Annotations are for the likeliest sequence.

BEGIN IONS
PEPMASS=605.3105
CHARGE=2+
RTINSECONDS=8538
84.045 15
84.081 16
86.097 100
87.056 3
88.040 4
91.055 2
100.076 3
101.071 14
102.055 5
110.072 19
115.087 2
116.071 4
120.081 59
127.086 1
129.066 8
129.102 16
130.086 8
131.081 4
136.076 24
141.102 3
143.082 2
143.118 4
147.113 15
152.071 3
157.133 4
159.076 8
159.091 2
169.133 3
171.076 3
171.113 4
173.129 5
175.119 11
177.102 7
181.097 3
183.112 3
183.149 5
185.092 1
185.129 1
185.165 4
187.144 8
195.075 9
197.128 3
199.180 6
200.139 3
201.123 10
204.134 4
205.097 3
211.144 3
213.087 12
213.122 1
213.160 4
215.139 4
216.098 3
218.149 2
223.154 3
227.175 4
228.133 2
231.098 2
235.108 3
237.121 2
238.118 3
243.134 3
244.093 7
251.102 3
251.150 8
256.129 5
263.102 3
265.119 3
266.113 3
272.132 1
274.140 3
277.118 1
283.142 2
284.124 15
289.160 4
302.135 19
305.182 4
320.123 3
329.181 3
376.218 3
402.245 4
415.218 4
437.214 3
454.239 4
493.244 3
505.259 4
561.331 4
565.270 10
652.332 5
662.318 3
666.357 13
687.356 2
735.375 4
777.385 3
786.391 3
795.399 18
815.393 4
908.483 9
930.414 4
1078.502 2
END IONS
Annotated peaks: {"y1 +R": 175.119, "y2 +N": 289.160, "y3 +I": 402.245, "y5 +TY": 666.357, "y6 +E": 795.399, "y7 +L": 908.483, "b2 +[Acetyl]-TS": 231.098, "b3 +A": 302.135, "b4 +L": 415.218, "y6-H2O": 777.385, "b2-H2O": 213.087, "b3-H2O": 284.124, "a1": 116.071, "a3": 274.140, "immonium E-H2O": 84.045, "immonium L/I": 86.097, "immonium N": 87.056, "immonium E": 102.055, "immonium Y": 136.076}
Possible sequences:
  [Acetyl]-TSALETYINR, 99%
Modified residues: acetylation on the N-terminus | Elemental formula: C52H84N14O19 | Calculated mass: 1208.6037 Da | Precursor error: +2.3 ppm | Explained intensity: 39% | Cleavages seen: 7 of 9 | Organism: Taeniopygia guttata | Observed mass: 1208.606 Da | Residues the ladder does not order: T1-S2, T6-Y7

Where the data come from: Species: Taeniopygia guttata. For digestion, trypsin was used. Acquired on Q Exactive with HCD.